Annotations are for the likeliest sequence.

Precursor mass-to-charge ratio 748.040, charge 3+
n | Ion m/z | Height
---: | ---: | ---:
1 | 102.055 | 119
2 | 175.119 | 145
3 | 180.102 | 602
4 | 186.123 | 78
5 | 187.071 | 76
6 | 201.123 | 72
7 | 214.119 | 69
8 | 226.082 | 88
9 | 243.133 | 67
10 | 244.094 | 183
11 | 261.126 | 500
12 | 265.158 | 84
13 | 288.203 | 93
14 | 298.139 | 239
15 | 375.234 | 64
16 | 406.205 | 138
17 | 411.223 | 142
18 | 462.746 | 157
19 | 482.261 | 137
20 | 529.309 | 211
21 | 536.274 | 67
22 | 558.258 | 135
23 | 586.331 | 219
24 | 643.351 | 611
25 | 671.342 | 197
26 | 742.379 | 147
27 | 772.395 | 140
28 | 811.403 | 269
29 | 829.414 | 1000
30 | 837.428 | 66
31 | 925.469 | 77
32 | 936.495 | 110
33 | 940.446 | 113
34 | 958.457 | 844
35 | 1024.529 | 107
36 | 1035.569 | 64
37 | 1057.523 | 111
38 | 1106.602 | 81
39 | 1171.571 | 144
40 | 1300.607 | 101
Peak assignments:
- 175.119: y1 +R
- 288.203: y2 +L
- 375.234: y3 +S
- 529.309: y5 +PG
- 265.158: y5^2
- 586.331: y6 +G
- 643.351: y7 +G
- 772.395: y8 +E
- 958.457: y10 +EG
- 1057.523: y11 +V
- 1171.571: y12 +N
- 1300.607: y13 +E
- 261.126: b2 +LM(+15.99)
- 558.258: b5 +PEA
- 671.342: b6 +I
- 742.379: b7 +A
- 829.414: b8 +S
- 406.205: y9-18^2
- 940.446: y10-18
- 811.403: b8-18
- 186.123: int(NV-28)
- 187.071: int(EG)
- 201.123: int(SI)
- 214.119: int(NV)
- 226.082: int(EN-18)
- 243.133: int(IE)
- 244.094: int(EN)
- 298.139: int(PEA)
- 411.223: int(PEAI)
- 482.261: int(PEAIA)
- 102.055: immonium E
Call: LM(+15.99)PEAIASIENVEGEGGPGSLR - confident, 99%
PTMs: oxidation on M2; Elemental formula: C94H156N26O35S; Monoisotopic mass: 2241.0947 Da; Intensity explained: 83%; Cleavages seen: 16 of 21; From protein: Bet v I/Major latex protein domain-containing protein (AXG93_4776s1200, A0A176VV36); Location: 31-52; Precursor neutral mass: 2241.098 Da

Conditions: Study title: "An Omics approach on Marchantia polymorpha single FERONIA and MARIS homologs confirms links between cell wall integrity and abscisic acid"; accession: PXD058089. Organism of origin: Marchantia polymorpha. The sample: run type: fraction series; material: thallus with rhizoids; pooled conditions: Tak-1, Tak-2, Mpfer-1, Mpmri-1; extract: strong cation exchange fractionation; fraction: SCX fraction 6. Digested with trypsin. How were the spectra acquired? On Q Exactive Plus, using HCD.